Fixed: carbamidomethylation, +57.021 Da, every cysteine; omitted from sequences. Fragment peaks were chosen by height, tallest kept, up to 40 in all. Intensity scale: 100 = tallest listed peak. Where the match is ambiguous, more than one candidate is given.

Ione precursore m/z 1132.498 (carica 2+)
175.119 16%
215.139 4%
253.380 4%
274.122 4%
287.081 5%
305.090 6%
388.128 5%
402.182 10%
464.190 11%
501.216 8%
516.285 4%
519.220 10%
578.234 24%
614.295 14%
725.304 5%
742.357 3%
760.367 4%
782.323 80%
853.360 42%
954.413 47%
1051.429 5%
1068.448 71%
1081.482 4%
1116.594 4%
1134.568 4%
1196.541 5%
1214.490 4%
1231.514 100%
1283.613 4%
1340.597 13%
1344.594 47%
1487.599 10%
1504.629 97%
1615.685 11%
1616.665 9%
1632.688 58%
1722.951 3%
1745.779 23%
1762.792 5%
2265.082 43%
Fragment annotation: y1 +R (175.119), y3 +CE (464.190), y4 +N (578.234), y5 +F (725.304), y6 +G (782.323), y7 +A (853.360), y8 +T (954.413), y9 +N (1068.448), y10 +Y (1231.514), y11 +L (1344.594), y12 +C (1504.629), y13 +Q (1632.688), y14 +L (1745.779), b2 +LT (215.139), b5 +GSC (519.220), b7 +LQ (760.367), b10 +CLY (1196.541), y9-NH3 (1051.429), y10-NH3 (1214.490), y12-NH3 (1487.599), b5-H2O (501.216), b6-H2O (614.295), b7-H2O (742.357), internal-CL (274.122), internal-GSC-H2O (287.081), internal-GSC (305.090), internal-CLQ (402.182)
Call: LTGSCLQCLYNTAGFNCER
Reliability: 99%
Modifications: only the fixed ones
Elemental formula: C93H146N28O32S3
Matched intensity: 86%
Bonds covered: 14 of 18
Protein: Laminin subunit beta-1 (NEMVEDRAFT_v1g187372, A7S9X8)
Measured neutral mass: 2262.981 Da

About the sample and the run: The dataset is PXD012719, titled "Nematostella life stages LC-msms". The sample originates from Nematostella vectensis. Digestion protease: trypsin. The measurements were made on Q Exactive. These are deconvoluted peaks, so an ion of higher charge, the precursor included, can appear at its 1+ m/z.